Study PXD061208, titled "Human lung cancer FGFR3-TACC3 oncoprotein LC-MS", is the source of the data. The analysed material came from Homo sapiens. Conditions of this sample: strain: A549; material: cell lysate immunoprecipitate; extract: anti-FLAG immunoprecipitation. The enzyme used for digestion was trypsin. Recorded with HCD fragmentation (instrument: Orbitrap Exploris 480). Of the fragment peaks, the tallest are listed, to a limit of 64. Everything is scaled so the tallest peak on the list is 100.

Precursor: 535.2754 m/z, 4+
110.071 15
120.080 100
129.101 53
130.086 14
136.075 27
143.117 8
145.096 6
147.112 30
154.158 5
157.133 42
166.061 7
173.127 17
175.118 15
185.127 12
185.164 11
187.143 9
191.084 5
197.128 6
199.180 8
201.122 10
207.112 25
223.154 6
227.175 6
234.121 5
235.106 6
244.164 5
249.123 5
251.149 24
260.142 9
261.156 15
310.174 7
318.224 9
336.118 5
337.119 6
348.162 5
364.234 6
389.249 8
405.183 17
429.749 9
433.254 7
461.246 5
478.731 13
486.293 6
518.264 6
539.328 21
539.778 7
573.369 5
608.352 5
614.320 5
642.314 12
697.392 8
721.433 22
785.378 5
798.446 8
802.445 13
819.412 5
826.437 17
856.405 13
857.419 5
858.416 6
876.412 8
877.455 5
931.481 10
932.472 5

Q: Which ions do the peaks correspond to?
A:
y1 +K 147.112
y3 +GG 261.156
y4 +K 389.249
y6 +AI 573.369
y8 +DN 802.445
y9 +E 931.481
y10++ +F 539.778
b2 +AI 185.127
b6 697.392
b7 +E 826.437
y1-H2O 129.101
y1-NH3 130.086
a2 157.133
a7 798.446
immonium F 120.080

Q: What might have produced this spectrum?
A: AIIRENEFSFEDNAIKGGK (prob. 0.99)

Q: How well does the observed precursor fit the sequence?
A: The mass error is -3.7 ppm, as the calculated m/z is 535.2774.